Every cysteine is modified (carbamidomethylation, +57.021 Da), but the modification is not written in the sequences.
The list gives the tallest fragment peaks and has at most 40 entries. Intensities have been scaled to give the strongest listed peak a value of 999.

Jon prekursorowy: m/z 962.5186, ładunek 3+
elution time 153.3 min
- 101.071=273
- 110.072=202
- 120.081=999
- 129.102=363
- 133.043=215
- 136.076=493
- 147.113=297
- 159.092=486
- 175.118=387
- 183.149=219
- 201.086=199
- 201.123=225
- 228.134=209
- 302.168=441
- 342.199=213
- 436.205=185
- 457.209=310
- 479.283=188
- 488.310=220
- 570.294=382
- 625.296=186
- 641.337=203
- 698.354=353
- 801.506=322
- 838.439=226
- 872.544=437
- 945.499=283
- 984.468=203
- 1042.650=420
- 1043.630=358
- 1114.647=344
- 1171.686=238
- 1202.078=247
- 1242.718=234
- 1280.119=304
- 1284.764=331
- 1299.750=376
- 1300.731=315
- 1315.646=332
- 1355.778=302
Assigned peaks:
- 101.071: imm Q
- 120.081: imm F
- 129.102: y1-H2O
- 147.113: y1
- 159.092: imm W
- 342.199: int. LLD
- 488.310: y4
- 625.296: b6-NH3
- 801.506: y7
- 838.439: b8
- 872.544: y8
- 1042.650: y10
- 1171.686: y11
- 1242.718: y12
- 1299.750: y13
Potential peptides:
  VSLNNNPVSWVQTFGAEGLASLLDILK - 90%
Modifications: none
Chemical formula: C131H209N33O40
Calculated monoisotopic mass: 2884.5335 Da
Precursor mass error: +0.2 ppm
Cleavages seen: 9 of 26
Organism: Mus musculus
Observed mass: 2884.534 Da

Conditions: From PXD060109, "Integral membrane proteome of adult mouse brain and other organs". Species of origin: Mus musculus. Peptides were generated by digestion with trypsin.